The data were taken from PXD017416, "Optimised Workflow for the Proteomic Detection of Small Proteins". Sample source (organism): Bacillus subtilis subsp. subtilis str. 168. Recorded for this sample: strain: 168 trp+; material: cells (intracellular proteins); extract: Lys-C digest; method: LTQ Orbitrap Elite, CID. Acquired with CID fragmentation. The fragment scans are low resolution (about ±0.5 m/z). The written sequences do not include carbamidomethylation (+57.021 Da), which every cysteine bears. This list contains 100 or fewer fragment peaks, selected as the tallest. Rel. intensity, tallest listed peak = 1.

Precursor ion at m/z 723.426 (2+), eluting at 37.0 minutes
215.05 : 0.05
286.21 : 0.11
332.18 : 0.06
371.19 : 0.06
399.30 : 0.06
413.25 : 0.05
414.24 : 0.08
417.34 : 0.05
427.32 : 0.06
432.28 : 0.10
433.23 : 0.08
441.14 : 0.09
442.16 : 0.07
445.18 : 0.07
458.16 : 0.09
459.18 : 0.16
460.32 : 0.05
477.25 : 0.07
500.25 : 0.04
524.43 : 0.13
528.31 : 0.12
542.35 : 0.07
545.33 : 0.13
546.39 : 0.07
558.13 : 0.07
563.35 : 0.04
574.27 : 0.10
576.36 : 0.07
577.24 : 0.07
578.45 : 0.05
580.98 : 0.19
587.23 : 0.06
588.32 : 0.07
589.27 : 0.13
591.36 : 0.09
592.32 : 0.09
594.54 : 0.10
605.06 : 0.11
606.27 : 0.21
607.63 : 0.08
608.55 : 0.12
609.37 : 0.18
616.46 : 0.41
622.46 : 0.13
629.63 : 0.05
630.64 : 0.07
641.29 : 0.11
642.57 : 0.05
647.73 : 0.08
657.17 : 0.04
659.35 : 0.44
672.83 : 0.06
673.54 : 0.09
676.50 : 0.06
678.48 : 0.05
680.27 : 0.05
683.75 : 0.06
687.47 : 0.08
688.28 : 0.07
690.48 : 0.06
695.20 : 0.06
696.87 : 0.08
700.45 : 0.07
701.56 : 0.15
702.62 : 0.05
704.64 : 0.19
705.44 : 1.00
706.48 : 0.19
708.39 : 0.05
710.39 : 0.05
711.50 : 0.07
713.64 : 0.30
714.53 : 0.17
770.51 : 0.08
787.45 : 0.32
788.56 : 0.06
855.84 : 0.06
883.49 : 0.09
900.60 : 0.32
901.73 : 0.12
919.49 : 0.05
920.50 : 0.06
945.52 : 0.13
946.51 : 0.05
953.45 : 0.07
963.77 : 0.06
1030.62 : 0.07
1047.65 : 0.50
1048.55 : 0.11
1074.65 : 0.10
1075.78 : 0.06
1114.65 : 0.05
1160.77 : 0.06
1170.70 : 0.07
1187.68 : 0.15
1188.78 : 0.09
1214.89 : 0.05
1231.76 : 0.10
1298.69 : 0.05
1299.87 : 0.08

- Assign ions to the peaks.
  432.28 [y(3) +REK]; 545.33 [y(4) +I]; 673.54 [y(5) +Q]; 787.45 [y(6) +N]; 900.60 [y(7) +I]; 1047.65 [y(8) +F]; 524.43 [y(8)^2]; 1160.77 [y(9) +I]; 580.98 [y(9)^2]; 1231.76 [y(10) +A]; 616.46 [y(10)^2]; 286.21 [b(3) +TIA]; 399.30 [b(4) +I]; 546.39 [b(5) +F]; 659.35 [b(6) +I]; 1170.70 [b(10)]; 1299.87 [b(11) +E]; 414.24 [y(3)-H2O]; 770.51 [y(6)-NH3]; 1030.62 [y(8)-NH3]; 528.31 [b(5)-H2O or y(4)-NH3]; 883.49 [b(8)-H2O or y(7)-NH3]; 788.56 [y(6) iso1]; 901.73 [y(7) iso1]; 1048.55 [y(8) iso1]

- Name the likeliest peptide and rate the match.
  1) TIAIFINQIREK (0.99)

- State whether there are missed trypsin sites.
  No cut occurred after R10, so the count is 1.

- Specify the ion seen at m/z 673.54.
  Ion: y(5). m/z: 673.54. Corresponds to the last 5 residues (QIREK), charge 1+.